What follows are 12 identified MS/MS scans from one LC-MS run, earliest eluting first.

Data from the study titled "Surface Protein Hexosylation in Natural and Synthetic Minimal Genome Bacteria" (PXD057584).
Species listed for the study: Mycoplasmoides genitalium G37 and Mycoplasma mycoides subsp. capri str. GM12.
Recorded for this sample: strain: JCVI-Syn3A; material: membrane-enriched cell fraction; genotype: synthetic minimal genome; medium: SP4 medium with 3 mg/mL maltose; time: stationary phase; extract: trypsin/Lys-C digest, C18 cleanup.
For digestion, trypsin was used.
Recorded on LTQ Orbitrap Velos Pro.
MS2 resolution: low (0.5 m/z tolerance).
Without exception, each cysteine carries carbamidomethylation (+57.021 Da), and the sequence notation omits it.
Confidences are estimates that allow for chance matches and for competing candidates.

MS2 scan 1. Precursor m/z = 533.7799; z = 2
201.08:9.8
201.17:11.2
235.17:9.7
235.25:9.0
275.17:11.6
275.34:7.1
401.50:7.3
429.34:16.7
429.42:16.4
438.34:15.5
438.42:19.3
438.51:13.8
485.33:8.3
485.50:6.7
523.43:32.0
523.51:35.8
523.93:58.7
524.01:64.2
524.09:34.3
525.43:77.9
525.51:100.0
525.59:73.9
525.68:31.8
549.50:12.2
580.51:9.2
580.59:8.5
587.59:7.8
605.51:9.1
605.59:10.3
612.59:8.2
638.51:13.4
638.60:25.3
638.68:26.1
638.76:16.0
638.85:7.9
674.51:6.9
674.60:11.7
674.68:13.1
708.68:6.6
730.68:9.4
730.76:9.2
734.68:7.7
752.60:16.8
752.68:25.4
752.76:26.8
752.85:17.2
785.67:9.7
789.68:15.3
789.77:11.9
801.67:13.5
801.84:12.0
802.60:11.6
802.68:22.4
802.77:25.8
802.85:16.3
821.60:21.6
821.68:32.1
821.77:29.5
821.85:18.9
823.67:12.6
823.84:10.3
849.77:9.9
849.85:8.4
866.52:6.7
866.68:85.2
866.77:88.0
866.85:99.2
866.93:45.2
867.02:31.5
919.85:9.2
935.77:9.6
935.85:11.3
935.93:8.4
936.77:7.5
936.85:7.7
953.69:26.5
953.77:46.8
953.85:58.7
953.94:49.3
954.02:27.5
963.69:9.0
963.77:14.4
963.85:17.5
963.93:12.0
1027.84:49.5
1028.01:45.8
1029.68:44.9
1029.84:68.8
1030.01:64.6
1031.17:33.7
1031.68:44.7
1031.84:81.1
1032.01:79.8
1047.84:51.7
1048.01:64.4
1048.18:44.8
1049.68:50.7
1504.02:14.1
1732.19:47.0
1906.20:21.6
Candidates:
* ISNNISYGAK, probability 0.90
Calculated mass: 1065.5455 Da
Measured neutral mass: 1065.545 Da
Identified fragments: 866.85 y8+, 525.59 y5+, 953.85 y9+, 752.76 y7+, 638.68 y6+, 438.42 y4+, 429.34 b4+, 935.85 y9-H2O+, 849.77 b8+, 612.59 b6-NH3+, 734.68 y7-H2O+, 401.50 a4+, 275.34 y3+

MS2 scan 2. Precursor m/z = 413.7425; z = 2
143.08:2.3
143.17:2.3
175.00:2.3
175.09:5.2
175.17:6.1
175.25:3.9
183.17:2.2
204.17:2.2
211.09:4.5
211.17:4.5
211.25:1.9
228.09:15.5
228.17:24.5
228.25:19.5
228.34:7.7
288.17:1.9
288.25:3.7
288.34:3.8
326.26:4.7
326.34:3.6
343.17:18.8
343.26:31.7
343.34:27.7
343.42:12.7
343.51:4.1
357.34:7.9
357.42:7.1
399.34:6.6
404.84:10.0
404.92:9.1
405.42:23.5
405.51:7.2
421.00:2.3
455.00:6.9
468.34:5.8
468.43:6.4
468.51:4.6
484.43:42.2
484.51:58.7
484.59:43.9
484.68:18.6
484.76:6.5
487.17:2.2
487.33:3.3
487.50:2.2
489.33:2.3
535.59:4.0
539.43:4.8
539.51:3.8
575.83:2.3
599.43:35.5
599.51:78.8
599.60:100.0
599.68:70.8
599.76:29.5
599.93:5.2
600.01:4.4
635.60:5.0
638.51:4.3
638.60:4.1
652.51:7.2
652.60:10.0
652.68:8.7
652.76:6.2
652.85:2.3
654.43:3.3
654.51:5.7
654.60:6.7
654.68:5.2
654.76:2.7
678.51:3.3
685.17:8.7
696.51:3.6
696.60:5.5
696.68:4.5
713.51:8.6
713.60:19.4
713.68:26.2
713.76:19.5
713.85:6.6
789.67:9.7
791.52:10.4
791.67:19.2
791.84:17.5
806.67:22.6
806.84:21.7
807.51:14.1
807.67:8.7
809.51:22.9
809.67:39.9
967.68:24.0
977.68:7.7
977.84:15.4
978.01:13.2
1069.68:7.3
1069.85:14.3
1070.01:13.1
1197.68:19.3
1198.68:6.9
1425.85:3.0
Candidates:
* INDPVIR, probability 0.90
Calculated mass: 825.4709 Da
Measured neutral mass: 825.470 Da
Identified fragments: 599.60 y5+, 484.51 y4+, 343.26 b3+, 713.68 y6+, 228.17 b2+, 652.60 b6+, 404.84 prec-H2O++, 357.34 y6++, 175.17 y1+, 696.60 y6-NH3+, 635.60 b6-NH3+, 539.43 b5+, 326.26 b3-NH3+, 211.17 b2-NH3+, 288.34 y2+

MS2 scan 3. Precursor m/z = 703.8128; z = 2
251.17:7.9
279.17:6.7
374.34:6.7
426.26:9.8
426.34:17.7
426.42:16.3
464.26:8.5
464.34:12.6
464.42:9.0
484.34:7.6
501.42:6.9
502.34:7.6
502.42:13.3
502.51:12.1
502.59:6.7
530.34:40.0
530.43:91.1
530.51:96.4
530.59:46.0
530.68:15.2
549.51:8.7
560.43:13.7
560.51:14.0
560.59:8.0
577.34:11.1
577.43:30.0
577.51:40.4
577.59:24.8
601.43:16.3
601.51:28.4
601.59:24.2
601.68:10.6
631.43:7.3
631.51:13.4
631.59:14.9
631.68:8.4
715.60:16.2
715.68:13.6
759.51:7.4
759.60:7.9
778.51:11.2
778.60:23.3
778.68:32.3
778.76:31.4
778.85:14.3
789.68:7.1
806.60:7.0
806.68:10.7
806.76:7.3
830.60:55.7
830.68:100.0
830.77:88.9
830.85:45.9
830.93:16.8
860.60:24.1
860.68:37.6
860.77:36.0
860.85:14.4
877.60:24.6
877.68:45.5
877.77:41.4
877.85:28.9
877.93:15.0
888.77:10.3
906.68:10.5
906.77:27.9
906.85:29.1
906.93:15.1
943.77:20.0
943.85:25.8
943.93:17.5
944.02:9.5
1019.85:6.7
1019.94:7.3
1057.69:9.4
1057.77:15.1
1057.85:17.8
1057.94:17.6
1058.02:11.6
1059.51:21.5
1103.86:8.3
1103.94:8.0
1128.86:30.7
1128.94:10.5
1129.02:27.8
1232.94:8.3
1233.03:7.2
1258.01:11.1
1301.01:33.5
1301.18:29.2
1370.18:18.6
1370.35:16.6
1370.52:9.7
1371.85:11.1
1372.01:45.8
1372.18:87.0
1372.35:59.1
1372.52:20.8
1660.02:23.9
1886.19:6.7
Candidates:
* DYANIDNAPEER, probability 0.90
Calculated mass: 1405.6110 Da
Measured neutral mass: 1405.611 Da
Identified fragments: 830.68 y7+, 530.51 y4+, 877.68 b8+, 577.51 b5+, 860.68 b8-NH3+, 1128.86 y10+, 601.51 y5+, 943.85 y8+, 1057.85 y9+, 715.60 y6+, 560.51 b5-NH3+, 464.34 b4+, 806.68 b7+, 549.51 a5+, 1232.94 b11+, 1103.86 b10+, 251.17 a2+, 789.68 b7-NH3+, 279.17 b2+

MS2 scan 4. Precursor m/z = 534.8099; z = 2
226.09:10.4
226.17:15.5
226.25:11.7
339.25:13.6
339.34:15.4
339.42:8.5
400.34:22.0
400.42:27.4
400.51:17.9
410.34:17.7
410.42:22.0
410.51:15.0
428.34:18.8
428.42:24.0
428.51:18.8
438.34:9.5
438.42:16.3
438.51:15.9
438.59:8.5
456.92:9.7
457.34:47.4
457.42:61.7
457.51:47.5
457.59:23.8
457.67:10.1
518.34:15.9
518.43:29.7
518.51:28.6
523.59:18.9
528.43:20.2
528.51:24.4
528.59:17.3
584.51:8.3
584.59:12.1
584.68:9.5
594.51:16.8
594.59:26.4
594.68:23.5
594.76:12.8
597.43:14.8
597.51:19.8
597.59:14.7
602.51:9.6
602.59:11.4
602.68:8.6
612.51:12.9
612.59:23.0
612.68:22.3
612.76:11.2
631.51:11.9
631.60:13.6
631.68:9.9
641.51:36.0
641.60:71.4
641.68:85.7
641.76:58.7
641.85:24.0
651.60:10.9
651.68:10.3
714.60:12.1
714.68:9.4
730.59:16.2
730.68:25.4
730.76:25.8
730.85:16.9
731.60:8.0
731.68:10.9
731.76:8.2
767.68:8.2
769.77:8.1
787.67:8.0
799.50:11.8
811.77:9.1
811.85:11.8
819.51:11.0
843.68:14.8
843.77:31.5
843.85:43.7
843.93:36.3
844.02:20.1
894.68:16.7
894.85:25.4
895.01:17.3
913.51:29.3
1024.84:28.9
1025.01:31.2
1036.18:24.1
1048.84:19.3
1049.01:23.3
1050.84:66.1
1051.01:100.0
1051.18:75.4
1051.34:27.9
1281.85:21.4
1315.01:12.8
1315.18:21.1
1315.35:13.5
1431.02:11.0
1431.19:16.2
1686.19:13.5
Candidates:
* VGTGIIAGGPAR, probability 0.90
Calculated mass: 1067.6087 Da
Measured neutral mass: 1067.605 Da
Identified fragments: 641.68 y7+, 457.42 y5+, 400.42 y4+, 594.59 b7-H2O+, 894.85 b11+, 528.51 y6+, 428.42 b5+, 612.59 b7+, 410.42 b5-H2O+, 523.59 b6-H2O+, 811.85 y9+, 651.60 b8-H2O+, 456.92 y10++

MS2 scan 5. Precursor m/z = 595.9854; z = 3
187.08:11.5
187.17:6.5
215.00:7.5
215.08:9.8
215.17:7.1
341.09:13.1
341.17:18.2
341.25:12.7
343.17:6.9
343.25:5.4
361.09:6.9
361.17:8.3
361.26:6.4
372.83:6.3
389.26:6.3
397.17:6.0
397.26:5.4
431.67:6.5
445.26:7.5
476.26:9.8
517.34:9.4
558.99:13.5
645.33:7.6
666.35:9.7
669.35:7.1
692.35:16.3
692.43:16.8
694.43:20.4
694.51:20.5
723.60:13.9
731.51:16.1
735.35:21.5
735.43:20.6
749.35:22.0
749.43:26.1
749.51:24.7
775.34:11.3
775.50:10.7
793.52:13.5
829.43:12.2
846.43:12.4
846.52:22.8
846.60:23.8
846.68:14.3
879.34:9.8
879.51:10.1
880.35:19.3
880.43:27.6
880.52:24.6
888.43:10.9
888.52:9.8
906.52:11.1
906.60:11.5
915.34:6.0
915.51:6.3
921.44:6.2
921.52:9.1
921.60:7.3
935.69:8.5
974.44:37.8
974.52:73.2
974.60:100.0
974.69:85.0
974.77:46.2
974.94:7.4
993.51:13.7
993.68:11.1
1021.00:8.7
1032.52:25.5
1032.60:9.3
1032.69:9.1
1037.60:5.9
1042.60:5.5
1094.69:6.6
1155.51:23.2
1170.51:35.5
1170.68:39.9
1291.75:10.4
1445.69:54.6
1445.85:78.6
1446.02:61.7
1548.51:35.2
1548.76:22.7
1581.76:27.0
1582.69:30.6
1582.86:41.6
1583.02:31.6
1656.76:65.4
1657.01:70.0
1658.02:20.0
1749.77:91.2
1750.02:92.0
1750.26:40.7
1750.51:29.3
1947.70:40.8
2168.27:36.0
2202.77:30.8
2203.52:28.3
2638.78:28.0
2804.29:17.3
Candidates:
* ERPPIVTIMGHVDHGK, probability 0.90
Calculated mass: 1784.9356 Da
Measured neutral mass: 1784.934 Da
Identified fragments: 1445.85 b13+, 1657.01 y15+, 1582.86 b14+, 880.43 y8+, 749.43 y7+, 1658.02 y15+ M+1, 341.17 y3+, 692.35 y6+ or b6+, 731.51 y7-H2O+, 723.60 b13++, 993.51 y9+, 793.52 b7+, 829.43 y15++, 187.08 y2-NH3+, 906.60 b8+, 775.50 b7-H2O+, 888.52 b8-H2O+, 666.35 b12++, 431.67 y8-H2O++, 397.17 b7++, 1037.60 b9+

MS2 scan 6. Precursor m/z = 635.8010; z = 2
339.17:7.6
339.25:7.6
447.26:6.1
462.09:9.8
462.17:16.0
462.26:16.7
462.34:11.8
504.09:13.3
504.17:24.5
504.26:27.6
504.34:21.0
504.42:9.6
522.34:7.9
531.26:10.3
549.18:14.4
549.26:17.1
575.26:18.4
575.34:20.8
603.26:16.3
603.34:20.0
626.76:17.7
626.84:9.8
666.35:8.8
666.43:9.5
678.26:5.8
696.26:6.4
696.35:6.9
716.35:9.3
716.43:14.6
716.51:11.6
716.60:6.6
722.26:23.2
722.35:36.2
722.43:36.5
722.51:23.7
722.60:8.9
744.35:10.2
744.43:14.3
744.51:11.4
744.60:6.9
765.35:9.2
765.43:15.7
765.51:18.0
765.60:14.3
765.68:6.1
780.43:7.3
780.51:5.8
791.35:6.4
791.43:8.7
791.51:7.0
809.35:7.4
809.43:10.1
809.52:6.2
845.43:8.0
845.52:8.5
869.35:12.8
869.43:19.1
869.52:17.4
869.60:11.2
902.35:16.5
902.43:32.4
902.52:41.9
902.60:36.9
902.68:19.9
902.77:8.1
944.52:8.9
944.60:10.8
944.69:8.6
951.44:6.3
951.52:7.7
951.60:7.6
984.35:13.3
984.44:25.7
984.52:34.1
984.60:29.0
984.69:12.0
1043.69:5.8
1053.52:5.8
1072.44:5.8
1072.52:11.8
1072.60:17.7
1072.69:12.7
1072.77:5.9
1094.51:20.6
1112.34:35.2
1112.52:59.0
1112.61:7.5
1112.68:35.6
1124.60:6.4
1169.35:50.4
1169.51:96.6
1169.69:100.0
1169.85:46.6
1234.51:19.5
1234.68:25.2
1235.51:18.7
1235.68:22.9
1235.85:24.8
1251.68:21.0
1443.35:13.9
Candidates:
* GTQDFFLDEAK, probability 0.90
Calculated mass: 1269.5877 Da
Measured neutral mass: 1269.587 Da
Identified fragments: 1112.52 y9+, 722.43 y6+, 984.52 y8+, 575.34 y5+, 1094.51 y9-H2O+, 869.43 y7+, 626.76 prec-H2O++, 549.26 b5+, 462.26 y4+, 531.26 b5-H2O+, 809.43 b7+, 791.43 b7-H2O+, 696.35 b6+, 1124.60 b10+, 1053.52 b9+, 678.26 b6-H2O+

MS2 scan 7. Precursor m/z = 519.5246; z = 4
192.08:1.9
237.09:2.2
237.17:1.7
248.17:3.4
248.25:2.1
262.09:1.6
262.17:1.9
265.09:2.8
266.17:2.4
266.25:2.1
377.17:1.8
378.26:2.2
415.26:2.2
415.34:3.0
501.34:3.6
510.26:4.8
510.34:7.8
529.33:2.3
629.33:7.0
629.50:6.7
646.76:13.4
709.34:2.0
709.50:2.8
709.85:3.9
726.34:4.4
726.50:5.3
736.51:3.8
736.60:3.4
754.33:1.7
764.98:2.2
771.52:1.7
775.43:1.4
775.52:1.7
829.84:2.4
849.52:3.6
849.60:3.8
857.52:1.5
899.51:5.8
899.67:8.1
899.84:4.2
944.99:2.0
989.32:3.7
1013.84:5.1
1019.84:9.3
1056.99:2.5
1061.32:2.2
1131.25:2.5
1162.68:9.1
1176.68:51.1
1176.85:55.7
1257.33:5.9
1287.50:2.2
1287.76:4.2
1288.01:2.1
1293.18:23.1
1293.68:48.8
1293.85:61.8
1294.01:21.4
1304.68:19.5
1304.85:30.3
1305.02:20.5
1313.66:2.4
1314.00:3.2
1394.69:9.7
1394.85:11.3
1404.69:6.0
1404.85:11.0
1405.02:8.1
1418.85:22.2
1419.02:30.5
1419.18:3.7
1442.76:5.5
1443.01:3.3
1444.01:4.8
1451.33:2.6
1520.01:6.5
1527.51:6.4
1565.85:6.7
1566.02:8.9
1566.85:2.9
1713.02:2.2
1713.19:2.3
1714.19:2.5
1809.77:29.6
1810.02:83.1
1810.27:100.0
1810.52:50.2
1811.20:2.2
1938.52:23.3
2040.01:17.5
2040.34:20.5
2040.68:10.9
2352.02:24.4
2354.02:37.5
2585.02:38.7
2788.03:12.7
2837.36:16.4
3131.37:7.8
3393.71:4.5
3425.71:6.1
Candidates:
* HKPFFNKYRPQFYFR, probability 0.99
Calculated mass: 2074.0690 Da
Measured neutral mass: 2074.069 Da
Identified fragments: 1810.27 y13+, 1176.85 y8+, 1419.02 y10+, 1304.85 y9+, 646.76 y14+++, 1566.02 y11+, 899.67 b7+, 510.34 b4+, 629.50 a5+, 1013.84 y7+, 1444.01 b11+, 709.85 y10++, 248.17 b2-H2O+, 1566.85 y11+ M+1, 1714.19 y12+ M+1, 1713.19 y12+, 771.52 b6+, 857.52 y6+

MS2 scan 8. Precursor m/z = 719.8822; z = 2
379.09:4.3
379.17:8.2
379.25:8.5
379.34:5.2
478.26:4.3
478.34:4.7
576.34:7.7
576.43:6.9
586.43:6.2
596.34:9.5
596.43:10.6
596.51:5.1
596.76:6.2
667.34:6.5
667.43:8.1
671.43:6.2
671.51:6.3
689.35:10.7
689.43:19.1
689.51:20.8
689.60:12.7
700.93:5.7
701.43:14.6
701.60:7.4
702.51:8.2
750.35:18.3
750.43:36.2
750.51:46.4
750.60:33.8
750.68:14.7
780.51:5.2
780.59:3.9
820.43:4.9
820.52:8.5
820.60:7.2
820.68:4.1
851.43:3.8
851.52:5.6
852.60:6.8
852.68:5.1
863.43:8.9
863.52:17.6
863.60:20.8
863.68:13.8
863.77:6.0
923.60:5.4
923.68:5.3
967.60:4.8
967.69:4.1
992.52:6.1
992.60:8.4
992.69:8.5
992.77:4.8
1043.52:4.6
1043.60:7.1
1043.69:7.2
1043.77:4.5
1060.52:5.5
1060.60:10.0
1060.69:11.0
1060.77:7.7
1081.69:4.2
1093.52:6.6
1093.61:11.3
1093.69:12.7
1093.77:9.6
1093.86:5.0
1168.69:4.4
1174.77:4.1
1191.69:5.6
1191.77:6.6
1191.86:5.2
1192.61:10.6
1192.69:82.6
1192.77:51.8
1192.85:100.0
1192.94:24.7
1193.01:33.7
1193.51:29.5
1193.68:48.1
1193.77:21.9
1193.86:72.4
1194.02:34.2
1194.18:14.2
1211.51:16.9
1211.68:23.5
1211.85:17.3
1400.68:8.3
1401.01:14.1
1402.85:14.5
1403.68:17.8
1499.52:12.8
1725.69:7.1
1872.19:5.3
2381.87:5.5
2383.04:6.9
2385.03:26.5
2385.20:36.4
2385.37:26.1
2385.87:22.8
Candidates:
* FVVTEIPYQTNK, probability 0.90
Calculated mass: 1437.7504 Da
Measured neutral mass: 1437.750 Da
Identified fragments: 1192.85 y10+, 750.51 y6+, 863.60 y7+, 689.51 b6+, 1093.69 y9+, 1060.69 b9-NH3+, 992.69 y8+, 576.34 b5+, 671.51 b6-H2O+, 1174.77 y10-H2O+

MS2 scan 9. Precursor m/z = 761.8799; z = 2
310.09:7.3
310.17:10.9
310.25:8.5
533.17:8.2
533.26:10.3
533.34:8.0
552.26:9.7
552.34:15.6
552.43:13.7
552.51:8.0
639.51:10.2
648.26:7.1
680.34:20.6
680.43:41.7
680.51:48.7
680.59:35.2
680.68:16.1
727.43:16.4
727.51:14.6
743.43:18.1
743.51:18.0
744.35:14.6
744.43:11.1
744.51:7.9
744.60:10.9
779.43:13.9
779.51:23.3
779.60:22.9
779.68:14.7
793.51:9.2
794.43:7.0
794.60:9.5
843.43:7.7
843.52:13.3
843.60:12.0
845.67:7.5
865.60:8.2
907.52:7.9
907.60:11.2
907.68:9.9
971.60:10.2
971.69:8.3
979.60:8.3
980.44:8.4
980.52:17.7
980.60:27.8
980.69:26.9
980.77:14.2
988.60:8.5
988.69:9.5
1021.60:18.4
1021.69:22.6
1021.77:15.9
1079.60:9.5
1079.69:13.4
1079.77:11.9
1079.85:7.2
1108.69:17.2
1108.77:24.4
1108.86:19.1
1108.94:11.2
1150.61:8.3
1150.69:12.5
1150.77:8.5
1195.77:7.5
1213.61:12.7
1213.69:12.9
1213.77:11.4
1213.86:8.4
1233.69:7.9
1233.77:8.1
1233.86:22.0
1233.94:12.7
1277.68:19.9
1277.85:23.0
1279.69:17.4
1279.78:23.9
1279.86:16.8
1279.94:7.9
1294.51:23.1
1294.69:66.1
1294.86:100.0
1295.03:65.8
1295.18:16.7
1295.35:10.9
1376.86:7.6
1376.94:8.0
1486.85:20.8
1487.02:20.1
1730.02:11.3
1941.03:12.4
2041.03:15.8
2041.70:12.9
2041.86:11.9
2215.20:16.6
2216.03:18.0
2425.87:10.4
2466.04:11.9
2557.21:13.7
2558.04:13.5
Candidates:
* IDWSNQVQEIYK, probability 0.90
Calculated mass: 1521.7464 Da
Measured neutral mass: 1521.745 Da
Identified fragments: 1294.86 y10+, 680.51 y5+, 1108.77 y9+, 779.51 y6+, 1277.85 y10-NH3+, 1021.69 y8+, 727.43 b6-NH3+, 552.34 y4+, 843.52 b7+, 1213.69 b10+, 907.60 y7+, 310.17 y2+, 971.60 b8+, 1376.94 b11+, 1195.77 b10-H2O+, 648.26 y10++

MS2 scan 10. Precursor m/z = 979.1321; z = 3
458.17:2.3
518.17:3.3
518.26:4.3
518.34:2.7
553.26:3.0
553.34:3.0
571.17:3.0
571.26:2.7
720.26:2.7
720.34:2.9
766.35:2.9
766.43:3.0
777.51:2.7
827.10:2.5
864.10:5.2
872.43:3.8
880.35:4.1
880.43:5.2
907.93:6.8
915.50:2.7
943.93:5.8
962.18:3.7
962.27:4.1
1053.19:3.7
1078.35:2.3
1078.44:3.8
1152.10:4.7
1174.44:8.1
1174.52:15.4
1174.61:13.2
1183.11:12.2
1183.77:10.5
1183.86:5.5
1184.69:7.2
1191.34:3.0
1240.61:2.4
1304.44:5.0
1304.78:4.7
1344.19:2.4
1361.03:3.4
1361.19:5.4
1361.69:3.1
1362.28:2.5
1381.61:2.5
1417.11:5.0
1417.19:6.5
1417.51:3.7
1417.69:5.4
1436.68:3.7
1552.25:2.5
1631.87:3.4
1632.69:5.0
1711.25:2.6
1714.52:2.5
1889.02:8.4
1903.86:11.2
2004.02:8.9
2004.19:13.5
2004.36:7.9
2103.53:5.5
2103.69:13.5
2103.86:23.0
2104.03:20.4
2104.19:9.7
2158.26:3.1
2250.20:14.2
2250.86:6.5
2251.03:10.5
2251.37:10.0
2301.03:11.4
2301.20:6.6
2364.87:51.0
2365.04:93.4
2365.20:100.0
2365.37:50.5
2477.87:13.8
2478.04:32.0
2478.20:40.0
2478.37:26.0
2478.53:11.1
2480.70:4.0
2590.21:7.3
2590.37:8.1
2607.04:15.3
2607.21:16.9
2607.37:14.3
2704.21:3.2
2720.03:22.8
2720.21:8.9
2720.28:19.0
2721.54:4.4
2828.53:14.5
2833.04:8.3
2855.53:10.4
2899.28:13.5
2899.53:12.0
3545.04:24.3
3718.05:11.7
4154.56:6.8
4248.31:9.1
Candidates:
* LTNEINM[Oxidation]SQEEVNLIIDKDSEDNQK, probability 0.99
Calculated mass: 2934.3764 Da
Measured neutral mass: 2934.374 Da
Identified fragments: 2365.20 y20+, 2478.20 y21+, 2103.86 y18+, 2607.21 y22+, 1174.52 y10-NH3+ or y20-NH3++, 1183.11 y20++, 1889.02 y16+, 2590.21 y22-NH3+, 907.93 y23+++, 2250.86 y19+, 1361.19 y23++, 1417.69 y12+, 880.43 y15++, 1152.10 b20++, 1078.44 y9+, 1631.87 b14+, 2704.21 y23-NH3+, 571.17 b5+, 553.34 b5-H2O+, 766.43 y13++, 1191.34 y10+, 720.34 y6+, 827.10 y21+++, 458.17 b4+

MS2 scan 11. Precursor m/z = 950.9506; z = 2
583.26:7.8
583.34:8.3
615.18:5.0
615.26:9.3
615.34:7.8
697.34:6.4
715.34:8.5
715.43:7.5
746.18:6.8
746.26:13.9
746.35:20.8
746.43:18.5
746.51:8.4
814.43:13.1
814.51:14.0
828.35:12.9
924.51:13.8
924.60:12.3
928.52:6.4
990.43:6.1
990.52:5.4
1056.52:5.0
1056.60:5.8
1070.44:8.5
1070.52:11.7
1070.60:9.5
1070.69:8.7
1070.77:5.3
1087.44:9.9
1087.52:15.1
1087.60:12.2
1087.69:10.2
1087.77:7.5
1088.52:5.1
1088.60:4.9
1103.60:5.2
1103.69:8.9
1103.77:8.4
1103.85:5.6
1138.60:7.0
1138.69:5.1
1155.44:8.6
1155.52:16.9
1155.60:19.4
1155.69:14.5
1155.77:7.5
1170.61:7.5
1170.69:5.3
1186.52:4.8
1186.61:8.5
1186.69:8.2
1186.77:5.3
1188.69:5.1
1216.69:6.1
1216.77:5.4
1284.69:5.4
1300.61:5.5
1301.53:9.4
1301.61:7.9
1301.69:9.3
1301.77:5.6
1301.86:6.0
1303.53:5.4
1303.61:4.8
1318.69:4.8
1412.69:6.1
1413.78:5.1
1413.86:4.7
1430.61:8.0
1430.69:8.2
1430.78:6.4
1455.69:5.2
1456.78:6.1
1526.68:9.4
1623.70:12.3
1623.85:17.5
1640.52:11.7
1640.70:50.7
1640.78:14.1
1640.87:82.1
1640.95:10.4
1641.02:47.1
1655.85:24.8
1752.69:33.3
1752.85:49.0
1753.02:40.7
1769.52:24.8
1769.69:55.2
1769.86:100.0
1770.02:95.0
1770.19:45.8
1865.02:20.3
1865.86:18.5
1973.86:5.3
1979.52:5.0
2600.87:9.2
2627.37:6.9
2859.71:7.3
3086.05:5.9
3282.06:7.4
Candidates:
* LDELEDVQNVYHNAEL, probability 0.99
Calculated mass: 1899.8850 Da
Measured neutral mass: 1899.887 Da
Identified fragments: 1769.86 b15+, 1640.87 b14+, 1752.85 b15-NH3+, 1655.85 y14-NH3+, 746.35 y6+, 1155.60 b10+, 1623.85 b14-NH3+, 1087.52 y9+, 814.51 b7+, 924.51 b8-H2O+, 1070.52 y9-NH3+, 1526.68 y13-NH3+, 1301.53 y11+, 1186.61 y10+, 715.34 b6+, 583.34 y5+, 1430.69 y12+, 1138.60 b10-NH3+, 697.34 b6-H2O+, 1412.69 y12-H2O+, 1056.60 b9+, 1300.61 b11-H2O+, 1284.69 y11-NH3+, 1455.69 b12+, 1318.69 b11+

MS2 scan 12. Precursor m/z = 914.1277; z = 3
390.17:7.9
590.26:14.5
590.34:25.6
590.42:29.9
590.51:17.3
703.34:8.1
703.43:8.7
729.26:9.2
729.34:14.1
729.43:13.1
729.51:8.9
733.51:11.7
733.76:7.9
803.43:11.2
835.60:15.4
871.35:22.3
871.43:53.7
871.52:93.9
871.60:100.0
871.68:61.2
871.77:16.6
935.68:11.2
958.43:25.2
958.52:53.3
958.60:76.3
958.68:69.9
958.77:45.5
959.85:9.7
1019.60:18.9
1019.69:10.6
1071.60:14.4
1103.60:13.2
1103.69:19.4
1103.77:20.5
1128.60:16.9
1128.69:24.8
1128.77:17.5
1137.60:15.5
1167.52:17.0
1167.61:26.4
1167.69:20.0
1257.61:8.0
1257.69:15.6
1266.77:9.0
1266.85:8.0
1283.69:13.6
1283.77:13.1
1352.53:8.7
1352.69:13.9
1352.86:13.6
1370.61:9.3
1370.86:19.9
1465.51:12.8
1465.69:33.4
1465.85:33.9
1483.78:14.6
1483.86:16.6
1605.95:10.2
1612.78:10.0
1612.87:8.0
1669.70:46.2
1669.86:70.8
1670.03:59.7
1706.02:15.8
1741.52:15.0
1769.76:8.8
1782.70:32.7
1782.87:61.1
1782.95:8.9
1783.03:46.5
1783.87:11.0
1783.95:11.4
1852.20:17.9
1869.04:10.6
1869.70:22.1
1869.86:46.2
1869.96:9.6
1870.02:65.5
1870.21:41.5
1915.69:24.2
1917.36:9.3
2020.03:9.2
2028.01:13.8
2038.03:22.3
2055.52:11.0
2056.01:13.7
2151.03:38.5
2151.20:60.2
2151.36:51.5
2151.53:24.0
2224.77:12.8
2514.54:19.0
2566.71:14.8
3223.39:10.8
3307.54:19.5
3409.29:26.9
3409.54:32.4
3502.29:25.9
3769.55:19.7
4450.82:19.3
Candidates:
* [Gln->pyro-Glu]-QFLGGNEKPDVDSIEGLSPAISIDQK, probability 0.90
Calculated mass: 2739.3603 Da
Measured neutral mass: 2739.361 Da
Identified fragments: 871.60 y8+, 958.60 y9+, 1669.86 b16+, 1870.02 b18+, 1782.87 b17+, 2151.20 b21+, 1465.85 b14-H2O+, 590.42 y5+, 1128.69 y11+, 2038.03 b20+, 1019.60 b20++, 1483.86 b14+, 1257.69 y12+, 835.60 b16++, 729.34 b7+, 1352.69 b13-H2O+, 1283.69 b12+, 733.51 b14-H2O++, 935.68 b18++, 1612.78 b15+, 1370.61 b13+ or y13+, 2020.03 b20-H2O+, 1266.77 b12-NH3+, 703.43 y6+, 390.17 y3+